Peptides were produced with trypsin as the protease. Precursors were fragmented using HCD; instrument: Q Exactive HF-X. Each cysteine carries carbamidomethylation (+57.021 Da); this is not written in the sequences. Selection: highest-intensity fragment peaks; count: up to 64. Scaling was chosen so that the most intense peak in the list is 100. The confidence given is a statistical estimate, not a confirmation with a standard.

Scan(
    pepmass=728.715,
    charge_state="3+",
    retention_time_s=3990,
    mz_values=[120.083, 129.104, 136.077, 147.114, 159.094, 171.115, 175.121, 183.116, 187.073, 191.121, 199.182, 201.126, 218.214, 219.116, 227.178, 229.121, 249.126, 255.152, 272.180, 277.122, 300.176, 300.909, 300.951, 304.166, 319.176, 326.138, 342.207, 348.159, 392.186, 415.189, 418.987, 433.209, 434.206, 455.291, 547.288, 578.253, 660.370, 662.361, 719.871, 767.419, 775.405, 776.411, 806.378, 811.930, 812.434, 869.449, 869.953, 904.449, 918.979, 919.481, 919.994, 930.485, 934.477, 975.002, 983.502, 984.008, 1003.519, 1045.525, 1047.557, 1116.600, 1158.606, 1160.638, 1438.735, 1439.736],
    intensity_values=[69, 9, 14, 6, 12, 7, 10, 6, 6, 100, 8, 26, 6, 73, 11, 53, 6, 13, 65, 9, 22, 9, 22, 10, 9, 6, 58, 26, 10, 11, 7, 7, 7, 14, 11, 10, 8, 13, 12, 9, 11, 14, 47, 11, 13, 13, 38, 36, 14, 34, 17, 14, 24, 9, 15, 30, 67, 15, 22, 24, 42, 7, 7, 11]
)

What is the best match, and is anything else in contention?
AFEVDAIDYILKPFEEER (90%)

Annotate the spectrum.
175.121 y1, 304.166 y2, 433.209 y3, 806.378 y6, 934.477 y7, 1047.557 y8, 1160.638 y9, 662.361 y10^2, 1438.735 y11, 719.871 y11^2, 776.411 y12^2, 869.449 y14^2, 918.979 y15^2, 983.502 y16^2, 219.116 b2, 348.159 b3, 811.930 b14^2, 415.189 y3-18, 767.419 y12-18^2, 975.002 y16-17^2, 191.121 a2, 392.186 internal IDY, 120.083 F immonium, 136.077 Y immonium, 812.434 b14^2 iso1, 984.008 y16^2 iso1, 1439.736 y11 iso1
Probably mixed in: DILIVEDIIDSGR, charge 2, m/z 729.40; its peaks: 229.121 b2, 319.176 y3, 342.207 b3, 434.206 y4, 455.291 b4, 547.288 y5, 660.370 y6, 775.405 y7, 904.449 y8, 1003.519 y9, 1116.600 y10